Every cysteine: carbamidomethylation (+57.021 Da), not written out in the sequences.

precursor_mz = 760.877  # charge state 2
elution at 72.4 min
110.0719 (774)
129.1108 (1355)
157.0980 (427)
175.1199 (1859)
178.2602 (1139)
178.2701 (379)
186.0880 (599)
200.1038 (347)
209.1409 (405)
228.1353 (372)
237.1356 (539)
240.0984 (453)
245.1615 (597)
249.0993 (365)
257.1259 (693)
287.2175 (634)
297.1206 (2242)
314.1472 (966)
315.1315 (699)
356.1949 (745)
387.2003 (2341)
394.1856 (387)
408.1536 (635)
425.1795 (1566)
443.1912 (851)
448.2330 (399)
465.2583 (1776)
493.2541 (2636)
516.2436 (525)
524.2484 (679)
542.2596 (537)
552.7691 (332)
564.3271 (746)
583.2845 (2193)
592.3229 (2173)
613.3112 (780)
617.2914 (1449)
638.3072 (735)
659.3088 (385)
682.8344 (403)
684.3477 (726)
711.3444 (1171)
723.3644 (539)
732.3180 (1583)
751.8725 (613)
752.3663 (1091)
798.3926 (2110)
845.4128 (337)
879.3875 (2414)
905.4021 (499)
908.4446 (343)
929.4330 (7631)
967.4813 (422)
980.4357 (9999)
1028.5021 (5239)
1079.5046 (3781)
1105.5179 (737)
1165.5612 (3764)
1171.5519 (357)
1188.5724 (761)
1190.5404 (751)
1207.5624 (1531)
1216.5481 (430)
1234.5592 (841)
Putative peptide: VGAQHVMNAGYFAR
Probability correct: 0.99
Mods: none; Theoretical neutral mass: 1519.7354 Da; Bond coverage: 11 of 13; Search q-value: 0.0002; Neutral mass: 1519.739 Da
Assigned peaks:
m/z 929.4330: y8
m/z 1028.5021: y9
m/z 1165.5612: y10
m/z 493.2541: b5
m/z 583.2845: y10++
m/z 592.3229: b6
m/z 798.3926: y7
m/z 175.1199: y1
m/z 465.2583: a5
m/z 711.3444: y13++
m/z 752.3663: parent-NH3++
m/z 613.3112: y5
m/z 110.0719: H immonium
m/z 564.3271: a6
m/z 356.1949: b4
m/z 638.3072: b12++
m/z 684.3477: y6
m/z 257.1259: GAQ internal
m/z 751.8725: parent-H2O++
m/z 186.0880: NA internal
m/z 237.1356: HV internal
m/z 723.3644: b7
m/z 157.0980: b2
m/z 209.1409: HV-CO internal
m/z 682.8344: y12++
m/z 394.1856: GAQH internal
m/z 228.1353: b3
m/z 200.1038: AQ internal
m/z 908.4446: b9
Further peaks fit a co-eluting peptide: EGQQVTFDTEPDR, 2+, precursor 761.35. Ions: b3 315.1315, y3 387.2003, b4 443.1912, y4 516.2436, b5 542.2596, y5 617.2914, y6 732.3180, y7 879.3875, b8 905.4021, y8 980.4357, y9 1079.5046, y10 1207.5624

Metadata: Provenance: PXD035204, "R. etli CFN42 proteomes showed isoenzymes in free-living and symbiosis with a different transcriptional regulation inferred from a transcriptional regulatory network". Sample organism: Rhizobium etli CFN 42. Recorded for this sample: strain: CFN42; material: bacteroids from root nodules; setting: symbiosis with Phaseolus vulgaris; time: 18 days post-inoculation. The protease used was trypsin. Instrument = LTQ; fragmentation = HCD.